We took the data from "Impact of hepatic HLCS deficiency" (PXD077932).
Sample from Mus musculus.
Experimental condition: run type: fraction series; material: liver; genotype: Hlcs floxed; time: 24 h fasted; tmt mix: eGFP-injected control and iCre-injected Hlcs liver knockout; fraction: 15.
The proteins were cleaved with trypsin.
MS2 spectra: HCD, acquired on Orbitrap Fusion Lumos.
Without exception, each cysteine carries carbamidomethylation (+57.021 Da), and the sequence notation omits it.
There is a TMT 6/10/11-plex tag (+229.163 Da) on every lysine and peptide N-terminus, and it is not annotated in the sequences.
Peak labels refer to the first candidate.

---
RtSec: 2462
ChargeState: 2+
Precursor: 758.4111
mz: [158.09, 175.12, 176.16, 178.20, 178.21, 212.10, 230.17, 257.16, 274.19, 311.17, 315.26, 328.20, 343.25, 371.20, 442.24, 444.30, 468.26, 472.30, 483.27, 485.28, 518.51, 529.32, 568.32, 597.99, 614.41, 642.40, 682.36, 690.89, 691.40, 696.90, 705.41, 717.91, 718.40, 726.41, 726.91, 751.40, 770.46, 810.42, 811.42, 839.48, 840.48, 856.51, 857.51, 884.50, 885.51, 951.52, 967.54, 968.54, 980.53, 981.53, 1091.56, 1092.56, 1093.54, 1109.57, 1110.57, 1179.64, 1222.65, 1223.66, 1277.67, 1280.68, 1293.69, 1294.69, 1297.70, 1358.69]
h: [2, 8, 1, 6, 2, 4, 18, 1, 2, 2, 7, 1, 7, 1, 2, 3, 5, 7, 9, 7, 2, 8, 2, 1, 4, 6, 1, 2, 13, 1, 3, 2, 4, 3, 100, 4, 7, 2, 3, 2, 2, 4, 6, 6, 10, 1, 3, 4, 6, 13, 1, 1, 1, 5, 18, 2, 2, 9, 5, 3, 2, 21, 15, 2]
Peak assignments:
  158.09 y1-NH3
  175.12 y1
  230.17 intact tag
  257.16 y2-NH3
  274.19 y2
  311.17 int(PNV)
  315.26 a1
  343.25 b1
  371.20 y3-NH3
  444.30 a2
  468.26 y4-NH3
  472.30 b2
  485.28 y4
  529.32 b3
  568.32 y5-CH4SO
  614.41 a4
  642.40 b4
  682.36 y6-CH4SO
  726.41 prec-CH4SO 2+
  770.46 b5
  810.42 y7-CH4SO
  856.51 a6
  884.50 b6
  967.54 b7-CH4SO
  980.53 y9-CH4SO
  1109.57 y10-CH4SO
Proposed peptide: IEGIQNM[Oxidation]PNVR, confident
Cleavages seen: 9 of 10; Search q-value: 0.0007; Source protein: Sarcosine dehydrogenase, mitochondrial (Sardh, Q99LB7); Residues: 302-312; Precursor neutral mass: 1514.808 Da